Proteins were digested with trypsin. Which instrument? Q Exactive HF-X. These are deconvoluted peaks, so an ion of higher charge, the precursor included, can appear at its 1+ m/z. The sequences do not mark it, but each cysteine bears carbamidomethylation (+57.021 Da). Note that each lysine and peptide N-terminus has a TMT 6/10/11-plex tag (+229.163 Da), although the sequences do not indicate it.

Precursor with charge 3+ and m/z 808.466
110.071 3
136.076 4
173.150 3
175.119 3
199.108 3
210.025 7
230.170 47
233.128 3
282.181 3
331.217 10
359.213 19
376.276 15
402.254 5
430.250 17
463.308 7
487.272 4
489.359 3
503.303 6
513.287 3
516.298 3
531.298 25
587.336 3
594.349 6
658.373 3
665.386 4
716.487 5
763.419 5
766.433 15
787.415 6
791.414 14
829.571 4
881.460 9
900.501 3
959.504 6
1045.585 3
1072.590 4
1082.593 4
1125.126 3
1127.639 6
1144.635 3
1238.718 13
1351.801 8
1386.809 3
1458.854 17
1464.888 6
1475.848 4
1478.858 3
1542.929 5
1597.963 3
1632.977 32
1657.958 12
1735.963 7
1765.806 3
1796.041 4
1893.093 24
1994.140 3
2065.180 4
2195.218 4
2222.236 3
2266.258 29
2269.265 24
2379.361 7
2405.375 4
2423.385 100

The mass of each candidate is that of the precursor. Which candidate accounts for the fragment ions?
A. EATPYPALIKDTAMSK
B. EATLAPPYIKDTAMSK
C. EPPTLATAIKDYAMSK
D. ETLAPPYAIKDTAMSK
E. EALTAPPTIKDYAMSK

A (EATPYPALIKDTAMSK).

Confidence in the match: 99%
Peak assignments:
mz,ion
136.076,imm(Y)
199.108,int TP
230.170,intact tag
282.181,int PAL
331.217,a1
359.213,b1
376.276,y1
402.254,a2
430.250,b2
463.308,y2
503.303,a3
513.287,b3-H2O
531.298,b3
594.349,y3
665.386,y4
763.419,a5
766.433,y5
791.414,b5
881.460,y6
959.504,b7
1072.590,b8
1238.718,y7
1351.801,y8
1464.888,y9
1542.929,b10
1632.977,y11
1657.958,b11
1796.041,y12
1893.093,y13
1994.140,y14
2065.180,y15
2423.385,precursor